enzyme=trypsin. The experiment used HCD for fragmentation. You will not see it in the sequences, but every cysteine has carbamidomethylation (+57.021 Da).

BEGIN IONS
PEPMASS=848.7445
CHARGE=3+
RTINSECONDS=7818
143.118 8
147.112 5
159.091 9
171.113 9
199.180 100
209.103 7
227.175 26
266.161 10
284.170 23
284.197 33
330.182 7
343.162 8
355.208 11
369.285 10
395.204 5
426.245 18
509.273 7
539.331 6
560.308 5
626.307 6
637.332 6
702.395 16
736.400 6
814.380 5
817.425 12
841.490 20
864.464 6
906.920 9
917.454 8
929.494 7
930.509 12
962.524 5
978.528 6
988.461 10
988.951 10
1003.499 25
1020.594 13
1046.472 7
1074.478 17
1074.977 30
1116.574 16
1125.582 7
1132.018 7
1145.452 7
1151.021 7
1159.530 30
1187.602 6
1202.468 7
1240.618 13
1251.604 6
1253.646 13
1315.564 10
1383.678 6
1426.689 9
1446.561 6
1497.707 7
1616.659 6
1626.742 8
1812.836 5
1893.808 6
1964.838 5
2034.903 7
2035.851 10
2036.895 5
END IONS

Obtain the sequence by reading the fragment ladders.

The precursor sits at m/z 848.7445 with charge 3+, so the neutral mass is 2543.212 Da.

The y-ion series, read from the C-terminus, with a start of 19.018 (water plus a proton):
y1 147.112: +128.094 = K
y2 284.170: +137.058 = H
y3 355.208: +71.038 = A
y4 426.245: +71.037 = A
y5 539.331: +113.086 = L/I
y6 702.395: +163.064 = Y
y7 817.425: +115.030 = D
y8 1003.499: +186.074 = W
y9 1116.574: +113.075 = L/I
y10 1253.646: +137.072 = H
y12 1497.707: +244.061 = a mass that would fit D + E
y13 1626.742: +129.035 = E
y14 1812.836: +186.094 = W
MH+ minus the last y ion: 731.38 = a gap (residues unknown)

From a start of one proton (1.007), the b ions read from the N-terminal end:
b2 227.175: +226.168 = perhaps L/I + L/I
b3 284.197: +57.022 = G

Between the cleavages of b 284.197 and y 1812.836, by the precursor mass: 448.19 = a gap (residues unknown)

Together the steps give <226.168>G<448.19>WE<244.061>HLWDYLAAHK, with each open stretch written as its mass. L is written for L/I.

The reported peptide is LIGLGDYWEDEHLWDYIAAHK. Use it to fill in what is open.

226.168 Da is LI, whose residues add up to 226.168.
448.19 Da is LGDY, whose residues add up to 448.196.
244.061 Da is DE, whose residues add up to 244.070.
Total: 2543.212 Da calculated, 2543.212 Da from the precursor.

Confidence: 99%
Fragment assignments:
int(IG-CO): 143.118
y1+: 147.112
immonium W: 159.091
int(IG): 171.113
a2+: 199.180
int(AH): 209.103
b2+: 227.175
y2-H2O+: 266.161
y2+: 284.170
b3+: 284.197
int(GLGD): 343.162
y3+: 355.208
y4+: 426.245
y5+: 539.331
y6+: 702.395
y7+: 817.425
y14++: 906.920
y15++: 988.461
y8+: 1003.499
y17++: 1074.478
y17++ iso1: 1074.977
y9+: 1116.574
y19-NH3++: 1151.021
y19++: 1159.530
y10+: 1253.646
y12+: 1497.707
y13+: 1626.742
y14+: 1812.836